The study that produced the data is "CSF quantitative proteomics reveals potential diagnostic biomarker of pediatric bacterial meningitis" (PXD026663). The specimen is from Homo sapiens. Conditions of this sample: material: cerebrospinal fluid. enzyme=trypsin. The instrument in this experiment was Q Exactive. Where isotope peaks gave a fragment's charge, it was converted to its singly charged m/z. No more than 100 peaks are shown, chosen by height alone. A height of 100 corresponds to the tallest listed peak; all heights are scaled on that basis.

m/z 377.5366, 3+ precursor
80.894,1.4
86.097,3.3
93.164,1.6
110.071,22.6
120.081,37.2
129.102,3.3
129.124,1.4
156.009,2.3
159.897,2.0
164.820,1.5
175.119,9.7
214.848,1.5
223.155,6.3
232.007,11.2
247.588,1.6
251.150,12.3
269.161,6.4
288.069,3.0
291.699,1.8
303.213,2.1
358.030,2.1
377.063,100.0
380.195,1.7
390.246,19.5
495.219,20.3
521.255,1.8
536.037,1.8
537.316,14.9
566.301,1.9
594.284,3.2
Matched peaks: imm L/I = 86.097, imm H = 110.071, imm F = 120.081, y1 = 175.119, a2 = 223.155, b2 = 251.150, y4²⁺ = 269.161, y2 = 303.213, b3 = 380.195, y3 = 390.246, b4 = 495.219, y4 = 537.316, b5 = 594.284
Interpretation: HLEDVFSKR
Reliability: 99%
Other possibilities: nothing close
Modifications: none; Matched intensity: 53%; Bond coverage: 7 of 8; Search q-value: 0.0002; Organism: Homo sapiens; Neutral mass: 1129.588 Da